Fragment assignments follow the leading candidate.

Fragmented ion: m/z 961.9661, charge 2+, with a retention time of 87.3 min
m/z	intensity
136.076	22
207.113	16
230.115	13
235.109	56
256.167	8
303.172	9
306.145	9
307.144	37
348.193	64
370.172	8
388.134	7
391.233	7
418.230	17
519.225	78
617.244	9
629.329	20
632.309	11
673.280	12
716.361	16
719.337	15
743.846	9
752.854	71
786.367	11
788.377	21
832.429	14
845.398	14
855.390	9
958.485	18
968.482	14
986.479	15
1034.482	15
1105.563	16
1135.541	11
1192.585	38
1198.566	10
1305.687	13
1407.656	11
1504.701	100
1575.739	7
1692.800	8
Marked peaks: 136.08 imm Y, 207.11 a2, 230.12 internal-QT, 235.11 b2, 256.17 internal-ALA, 307.14 y2, 348.19 b3, 370.17 internal-PGSQ, 519.23 y4, 632.31 y5, 719.34 y6, 743.85 y14-H2O^2, 752.85 y14^2, 788.38 y15^2, 832.43 y7, 1034.48 y9, 1135.54 y10, 1407.66 y13, 1504.70 y14, 1575.74 y15
Candidates, best first:
- YALAPGSQTSDLSLPDC[+57.0215]K - 0.99
PTMs: carbamidomethylation on C17; Chemical formula: C82H131N21O30S; Monoisotopic mass: 1921.9091 Da; Mass error: +4.4 ppm; Intensity explained: 68%; Bonds covered: 11 of 17; Neutral mass: 1921.918 Da; Stretches of unproven order: Y1-A2, G6-Q8, S10-D11, P15-D16, C17-K18

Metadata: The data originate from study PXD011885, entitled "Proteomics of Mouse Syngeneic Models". The sample was obtained from Mus musculus. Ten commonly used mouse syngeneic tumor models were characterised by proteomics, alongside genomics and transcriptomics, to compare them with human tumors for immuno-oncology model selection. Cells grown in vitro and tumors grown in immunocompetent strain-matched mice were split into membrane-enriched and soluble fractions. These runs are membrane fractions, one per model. The sample: strain: EL4; tumor type: T cell lymphoma; extract: membrane-enriched fraction. Proteolytic enzyme: trypsin. MS/MS on Q Exactive, fragmentation by HCD.